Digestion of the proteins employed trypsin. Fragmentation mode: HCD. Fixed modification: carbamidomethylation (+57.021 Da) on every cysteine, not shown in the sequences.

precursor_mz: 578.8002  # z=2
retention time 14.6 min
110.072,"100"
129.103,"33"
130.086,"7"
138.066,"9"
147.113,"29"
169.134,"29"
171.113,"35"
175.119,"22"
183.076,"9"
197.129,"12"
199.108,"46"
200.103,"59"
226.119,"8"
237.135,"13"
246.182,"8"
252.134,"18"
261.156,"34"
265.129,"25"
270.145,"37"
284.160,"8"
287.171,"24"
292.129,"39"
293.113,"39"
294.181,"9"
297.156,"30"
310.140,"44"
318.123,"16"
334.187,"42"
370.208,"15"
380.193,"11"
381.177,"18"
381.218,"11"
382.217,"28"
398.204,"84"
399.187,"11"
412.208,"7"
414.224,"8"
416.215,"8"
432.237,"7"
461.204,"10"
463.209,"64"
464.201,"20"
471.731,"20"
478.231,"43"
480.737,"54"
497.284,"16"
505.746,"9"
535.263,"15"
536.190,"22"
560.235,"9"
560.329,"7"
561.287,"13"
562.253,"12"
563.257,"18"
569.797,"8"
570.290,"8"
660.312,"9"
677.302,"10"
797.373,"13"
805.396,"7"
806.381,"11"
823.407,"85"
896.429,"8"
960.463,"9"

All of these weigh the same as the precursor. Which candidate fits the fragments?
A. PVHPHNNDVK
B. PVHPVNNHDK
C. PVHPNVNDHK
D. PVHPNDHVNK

PVHPNDHVNK, candidate D. Matched b and y ions per candidate: 9 for A, 8 for B, 8 for C and 13 for D.

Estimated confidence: very strong
Identified fragments: H immonium = 110.07 | y1-H2O = 129.10 | y1-NH3 = 130.09 | y1 = 147.11 | a2 = 169.13 | b2 = 197.13 | y2 = 261.16 | b3 = 334.19 | b7^2 = 399.19 | y7^2 = 412.21 | y8-H2O^2 = 471.73 | y8^2 = 480.74 | y4 = 497.28 | b9^2 = 505.75 | int. PNDHV = 563.26 | parent-H2O^2 = 569.80 | parent-NH3^2 = 570.29 | b6 = 660.31 | int. PNDHVN = 677.30 | b7 = 797.37 | y7-H2O = 805.40 | y7-NH3 = 806.38 | y7 = 823.41 | y8 = 960.46